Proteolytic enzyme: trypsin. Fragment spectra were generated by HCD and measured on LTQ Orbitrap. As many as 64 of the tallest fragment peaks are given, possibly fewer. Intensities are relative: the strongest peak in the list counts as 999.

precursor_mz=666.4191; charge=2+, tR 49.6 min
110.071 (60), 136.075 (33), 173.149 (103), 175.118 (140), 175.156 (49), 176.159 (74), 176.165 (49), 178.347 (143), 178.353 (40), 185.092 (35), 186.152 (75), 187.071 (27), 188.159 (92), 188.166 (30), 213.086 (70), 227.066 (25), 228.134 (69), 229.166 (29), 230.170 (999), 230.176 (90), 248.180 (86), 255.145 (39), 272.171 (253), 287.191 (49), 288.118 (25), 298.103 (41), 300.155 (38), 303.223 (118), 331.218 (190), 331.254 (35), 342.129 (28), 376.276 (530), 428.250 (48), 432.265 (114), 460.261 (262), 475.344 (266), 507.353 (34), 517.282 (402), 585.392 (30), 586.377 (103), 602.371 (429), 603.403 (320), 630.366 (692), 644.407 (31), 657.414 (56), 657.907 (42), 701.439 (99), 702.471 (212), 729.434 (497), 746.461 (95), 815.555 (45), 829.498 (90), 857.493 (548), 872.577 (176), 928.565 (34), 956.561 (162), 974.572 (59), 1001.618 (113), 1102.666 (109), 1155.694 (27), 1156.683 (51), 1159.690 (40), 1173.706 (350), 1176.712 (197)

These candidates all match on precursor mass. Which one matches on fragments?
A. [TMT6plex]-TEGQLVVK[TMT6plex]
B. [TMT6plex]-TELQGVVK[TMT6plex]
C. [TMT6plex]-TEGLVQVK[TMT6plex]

(C)

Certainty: high, 99%
Peak assignments: internal EG = 187.07; internal VQ = 228.13; intact tag = 230.17; internal EGL = 300.16; a1 = 303.22; b1 = 331.22; y1 = 376.28; a2 = 432.27; b2 = 460.26; y2 = 475.34; b3 = 517.28; y3-18 = 585.39; y3-17 = 586.38; a4 = 602.37; y3 = 603.40; b4 = 630.37; parent-18^2 = 657.41; parent-17^2 = 657.91; a5 = 701.44; y4 = 702.47; b5 = 729.43; y5 = 815.56; a6 = 829.50; b6 = 857.49; y6 = 872.58; a7 = 928.57; b7 = 956.56; y7 = 1001.62